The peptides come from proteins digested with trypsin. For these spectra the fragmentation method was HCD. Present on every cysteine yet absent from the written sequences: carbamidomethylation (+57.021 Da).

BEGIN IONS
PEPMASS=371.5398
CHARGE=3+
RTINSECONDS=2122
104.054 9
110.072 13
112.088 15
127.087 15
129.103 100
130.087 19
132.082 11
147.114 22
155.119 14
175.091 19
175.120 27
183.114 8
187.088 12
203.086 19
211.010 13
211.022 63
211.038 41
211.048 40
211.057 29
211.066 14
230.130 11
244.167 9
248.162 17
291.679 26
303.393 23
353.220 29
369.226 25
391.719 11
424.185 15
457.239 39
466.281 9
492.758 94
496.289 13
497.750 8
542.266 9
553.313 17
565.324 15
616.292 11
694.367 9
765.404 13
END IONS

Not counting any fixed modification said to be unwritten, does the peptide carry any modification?
No, there is none to report.

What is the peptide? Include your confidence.
KAMAEGRPPR (prob. 0.99)

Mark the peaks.
104.054 = M immonium, 112.088 = R-NH3 immonium, 175.120 = y1, 183.114 = b2-NH3, 291.679 = y5²⁺, 369.226 = y3, 391.719 = y7²⁺, 457.239 = y8²⁺, 492.758 = y9²⁺, 565.324 = y5-NH3, 694.367 = y6-NH3, 765.404 = y7-NH3

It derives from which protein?
Large ribosomal subunit protein uL14m (mRpL14, Q9W4Z2), residues 55 to 64.

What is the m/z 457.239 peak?
It is y8²⁺ at m/z 457.239: the last 8 residues (MAEGRPPR), charge 2+.

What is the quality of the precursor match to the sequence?
+5.0 ppm, based on a calculated m/z of 371.5380.

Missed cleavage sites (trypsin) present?
1 altogether: after K1.